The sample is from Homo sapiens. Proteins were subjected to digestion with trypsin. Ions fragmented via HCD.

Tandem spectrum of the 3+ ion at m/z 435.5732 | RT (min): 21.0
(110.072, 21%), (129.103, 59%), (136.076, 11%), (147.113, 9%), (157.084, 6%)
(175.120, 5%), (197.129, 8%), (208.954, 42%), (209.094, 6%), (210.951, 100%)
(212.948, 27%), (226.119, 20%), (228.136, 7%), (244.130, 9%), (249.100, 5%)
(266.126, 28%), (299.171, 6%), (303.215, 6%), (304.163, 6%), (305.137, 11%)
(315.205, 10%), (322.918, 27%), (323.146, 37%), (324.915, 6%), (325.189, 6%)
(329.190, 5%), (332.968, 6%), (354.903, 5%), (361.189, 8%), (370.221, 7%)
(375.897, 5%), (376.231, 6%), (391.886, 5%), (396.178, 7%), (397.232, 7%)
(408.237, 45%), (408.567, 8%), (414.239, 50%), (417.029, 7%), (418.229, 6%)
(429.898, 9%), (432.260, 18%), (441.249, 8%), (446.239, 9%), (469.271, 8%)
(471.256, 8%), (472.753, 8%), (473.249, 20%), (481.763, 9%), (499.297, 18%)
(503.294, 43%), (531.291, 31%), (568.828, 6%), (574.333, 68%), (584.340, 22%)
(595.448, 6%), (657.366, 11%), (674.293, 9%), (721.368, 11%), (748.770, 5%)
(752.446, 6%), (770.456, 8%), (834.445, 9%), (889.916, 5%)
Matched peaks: [(574.333, "y5"), (129.103, "y1-H2O"), (414.239, "parent-CH4SO+++"), (503.294, "y4"), (531.291, "y9++"), (584.340, "b5"), (473.249, "y8-NH3++"), (226.119, "b2-H2O"), (499.297, "y9-CH4SO++"), (432.260, "y3"), (721.368, "y6"), (657.366, "y6-CH4SO"), (315.205, "a3"), (834.445, "y7"), (244.130, "b2"), (147.113, "y1"), (429.898, "parent-NH3+++"), (481.763, "y8++"), (770.456, "y7-CH4SO"), (471.256, "b4"), (472.753, "y8-H2O++"), (361.189, "y6++"), (397.232, "y10+++"), (325.189, "b3-H2O"), (303.215, "y2"), (329.190, "y6-CH4SO++")]
ID: DKVQLM(ox)AAERK
Conf.: 99%
Chemical formula: C54H97N17O18S | Calculated mass: 1303.6918 Da | Error: +4.6 ppm | Intensity explained: 48% | Protein: E3 ubiquitin-protein ligase BRE1B (RNF40, O75150) | Organism: Homo sapiens | Precursor neutral mass: 1303.698 Da